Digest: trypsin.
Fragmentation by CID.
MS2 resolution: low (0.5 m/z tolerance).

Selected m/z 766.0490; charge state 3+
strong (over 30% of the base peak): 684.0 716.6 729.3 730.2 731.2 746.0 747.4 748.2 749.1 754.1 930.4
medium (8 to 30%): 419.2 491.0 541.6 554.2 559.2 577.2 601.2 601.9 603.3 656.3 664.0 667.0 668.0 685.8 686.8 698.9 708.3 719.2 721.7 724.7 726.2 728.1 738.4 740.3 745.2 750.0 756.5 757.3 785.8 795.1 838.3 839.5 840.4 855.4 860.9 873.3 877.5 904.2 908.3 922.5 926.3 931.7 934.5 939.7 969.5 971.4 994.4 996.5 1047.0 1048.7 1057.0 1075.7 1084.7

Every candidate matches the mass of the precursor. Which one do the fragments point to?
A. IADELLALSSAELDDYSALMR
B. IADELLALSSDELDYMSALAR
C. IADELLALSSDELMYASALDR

Pick A, IADELLALSSAELDDYSALMR. The number of matched b and y ions is 14 for A, 9 for B and 10 for C.

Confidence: 99%
Annotated peaks: 930.4 = b18-H2O++; 729.3 = y13++; 740.3 = y6; 577.2 = y5; 785.8 = y14++; 839.5 = b8; 685.8 = y12++; 419.2 = y3; 855.4 = y7; 934.5 = y17++; 840.4 = b8 isotope; 559.2 = y5-H2O; 838.3 = y7-NH3; 664.0 = b13++; 1057.0 = y19++